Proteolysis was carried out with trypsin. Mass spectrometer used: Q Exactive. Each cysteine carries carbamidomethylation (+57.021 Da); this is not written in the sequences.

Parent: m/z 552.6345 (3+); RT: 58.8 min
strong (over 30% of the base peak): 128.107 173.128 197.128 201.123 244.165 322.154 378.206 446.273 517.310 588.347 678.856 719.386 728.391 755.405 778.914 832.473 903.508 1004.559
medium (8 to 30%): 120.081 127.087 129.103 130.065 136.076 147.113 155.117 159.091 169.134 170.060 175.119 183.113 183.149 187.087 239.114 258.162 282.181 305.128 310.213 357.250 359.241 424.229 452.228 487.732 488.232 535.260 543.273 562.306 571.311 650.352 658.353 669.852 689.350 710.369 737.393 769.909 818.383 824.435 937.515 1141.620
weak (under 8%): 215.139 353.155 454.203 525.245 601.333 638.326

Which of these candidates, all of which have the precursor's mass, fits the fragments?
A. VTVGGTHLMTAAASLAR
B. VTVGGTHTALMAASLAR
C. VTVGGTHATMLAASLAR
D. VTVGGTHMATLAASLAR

B, i.e. VTVGGTHTALMAASLAR. Looking at matched b and y ions, we get 13 for A, 18 for B, 15 for C and 13 for D.

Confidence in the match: high
Annotation: 173.128 -> a2; 728.391 -> y15 2+; 719.386 -> y7; 588.347 -> y6; 1004.559 -> y10; 201.123 -> b2; 903.508 -> y9; 678.856 -> y14 2+; 778.914 -> y16 2+; 517.310 -> y5; 832.473 -> y8; 446.273 -> y4; 669.852 -> y14-H2O 2+; 571.311 -> y11 2+; 183.113 -> b2-H2O; 562.306 -> y11-H2O 2+; 175.119 -> y1; 937.515 -> b10; 769.909 -> y16-H2O 2+; 282.181 -> b3-H2O; 239.114 -> int(TH); 1141.620 -> y11; 824.435 -> b9; 650.352 -> y13 2+; 359.241 -> y3; 353.155 -> int(GGTH)